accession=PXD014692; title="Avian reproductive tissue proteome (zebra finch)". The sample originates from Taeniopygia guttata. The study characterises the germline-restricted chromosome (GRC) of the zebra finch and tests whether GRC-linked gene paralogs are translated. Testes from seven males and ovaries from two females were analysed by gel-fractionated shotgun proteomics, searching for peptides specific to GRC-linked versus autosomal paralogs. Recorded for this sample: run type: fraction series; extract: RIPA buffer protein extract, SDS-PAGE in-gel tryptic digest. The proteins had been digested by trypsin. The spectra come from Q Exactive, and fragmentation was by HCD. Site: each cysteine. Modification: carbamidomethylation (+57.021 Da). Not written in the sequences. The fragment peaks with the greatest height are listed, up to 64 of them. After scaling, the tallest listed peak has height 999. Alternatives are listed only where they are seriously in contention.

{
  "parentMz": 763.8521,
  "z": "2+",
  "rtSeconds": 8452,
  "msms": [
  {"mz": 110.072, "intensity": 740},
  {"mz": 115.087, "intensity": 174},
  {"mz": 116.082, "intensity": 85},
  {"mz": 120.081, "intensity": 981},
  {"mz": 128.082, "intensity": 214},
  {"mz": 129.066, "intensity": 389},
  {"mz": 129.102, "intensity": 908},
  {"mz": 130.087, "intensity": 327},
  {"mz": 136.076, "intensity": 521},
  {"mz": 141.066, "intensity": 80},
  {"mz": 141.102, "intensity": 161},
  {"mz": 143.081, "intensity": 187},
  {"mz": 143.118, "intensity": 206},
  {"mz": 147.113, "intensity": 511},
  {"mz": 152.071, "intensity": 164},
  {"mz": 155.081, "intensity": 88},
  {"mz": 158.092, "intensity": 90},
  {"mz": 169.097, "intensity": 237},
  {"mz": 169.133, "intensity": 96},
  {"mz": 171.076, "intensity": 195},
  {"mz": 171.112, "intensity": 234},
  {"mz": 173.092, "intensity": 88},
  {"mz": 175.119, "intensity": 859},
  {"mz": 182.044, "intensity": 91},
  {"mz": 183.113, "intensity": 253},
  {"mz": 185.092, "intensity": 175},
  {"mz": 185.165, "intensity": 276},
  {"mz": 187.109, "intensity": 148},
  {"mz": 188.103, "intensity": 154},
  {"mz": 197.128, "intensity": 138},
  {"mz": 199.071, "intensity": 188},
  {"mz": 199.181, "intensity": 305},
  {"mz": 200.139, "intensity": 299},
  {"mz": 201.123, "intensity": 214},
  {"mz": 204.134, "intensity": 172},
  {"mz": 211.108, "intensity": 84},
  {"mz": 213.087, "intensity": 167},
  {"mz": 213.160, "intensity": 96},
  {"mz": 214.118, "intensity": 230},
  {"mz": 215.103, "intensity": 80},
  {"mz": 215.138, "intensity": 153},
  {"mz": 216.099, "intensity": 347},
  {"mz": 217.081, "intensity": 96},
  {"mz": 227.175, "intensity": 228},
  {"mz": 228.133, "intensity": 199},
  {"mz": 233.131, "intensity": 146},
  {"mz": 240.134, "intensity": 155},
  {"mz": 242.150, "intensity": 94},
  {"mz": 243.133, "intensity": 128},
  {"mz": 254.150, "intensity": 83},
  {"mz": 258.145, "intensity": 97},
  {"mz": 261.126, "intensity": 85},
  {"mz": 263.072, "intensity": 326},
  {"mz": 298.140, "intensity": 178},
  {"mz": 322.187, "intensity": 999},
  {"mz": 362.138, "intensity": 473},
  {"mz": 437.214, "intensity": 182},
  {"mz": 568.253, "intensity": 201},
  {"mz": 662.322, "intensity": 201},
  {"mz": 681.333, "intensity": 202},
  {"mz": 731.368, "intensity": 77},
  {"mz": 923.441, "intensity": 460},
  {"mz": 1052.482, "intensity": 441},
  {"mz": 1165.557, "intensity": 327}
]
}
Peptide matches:
  VDM(ox)LENQIMDFR | 0.99
Calculated monoisotopic mass: 1525.6905 Da
Share of listed intensity explained: 34%
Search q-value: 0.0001
Order taken from the database: V1-D2, N6-Q7
What each peak is: 120.081 F immonium | 158.092 y1-NH3 | 175.119 y1 | 187.109 a2 | 215.103 b2 | 298.140 b3-CH4SO | 322.187 y2 | 362.138 b3 | 437.214 y3 | 568.253 y4 | 681.333 y5 | 923.441 y7 | 1052.482 y8 | 1165.557 y9